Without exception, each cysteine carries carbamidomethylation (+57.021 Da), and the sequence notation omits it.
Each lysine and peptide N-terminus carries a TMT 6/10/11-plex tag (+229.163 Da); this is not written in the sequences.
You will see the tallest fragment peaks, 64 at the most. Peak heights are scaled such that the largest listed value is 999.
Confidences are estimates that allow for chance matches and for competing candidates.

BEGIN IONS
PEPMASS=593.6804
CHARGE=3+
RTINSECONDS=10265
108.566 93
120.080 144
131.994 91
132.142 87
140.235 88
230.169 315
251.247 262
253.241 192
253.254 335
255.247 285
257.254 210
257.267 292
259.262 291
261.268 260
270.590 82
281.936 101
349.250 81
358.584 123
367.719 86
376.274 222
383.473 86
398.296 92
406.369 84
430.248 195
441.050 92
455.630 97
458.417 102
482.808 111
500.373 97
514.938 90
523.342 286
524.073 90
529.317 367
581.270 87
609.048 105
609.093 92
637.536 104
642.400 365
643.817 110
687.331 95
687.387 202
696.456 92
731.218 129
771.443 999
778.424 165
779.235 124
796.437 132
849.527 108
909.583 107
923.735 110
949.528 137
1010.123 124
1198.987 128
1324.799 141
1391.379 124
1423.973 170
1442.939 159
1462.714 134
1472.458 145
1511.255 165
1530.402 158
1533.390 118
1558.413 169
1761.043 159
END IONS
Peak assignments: 120.080 immonium F | 230.169 tag ion | 376.274 y1 | 430.248 b2 | 523.342 y2 | 529.317 b3 | 642.400 b4 | 771.443 b5 | 778.424 y5-H2O | 796.437 y5
Proposed peptide: AEVLEIVGDTFK (99%)
Modifications: only the fixed ones; Molecular formula: C76[13C]8H137N15[15N]2O24; Precursor error: -2.1 ppm; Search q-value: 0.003; Precursor neutral mass: 1778.019 Da

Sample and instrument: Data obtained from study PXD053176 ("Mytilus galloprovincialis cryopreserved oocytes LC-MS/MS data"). Species sampled: Mytilus galloprovincialis. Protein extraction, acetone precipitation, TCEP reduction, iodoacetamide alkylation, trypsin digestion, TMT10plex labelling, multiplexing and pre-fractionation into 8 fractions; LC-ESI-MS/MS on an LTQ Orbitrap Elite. Sample details: material: oocytes; multiplexed conditions: seawater control, DMSO 1.5 M, ethylene glycol 1.5 M, each cryoprotectant with flash freezing or monitored slow freezing; fraction: 5. Digested with trypsin. Mass spectrometer used: LTQ Orbitrap Elite.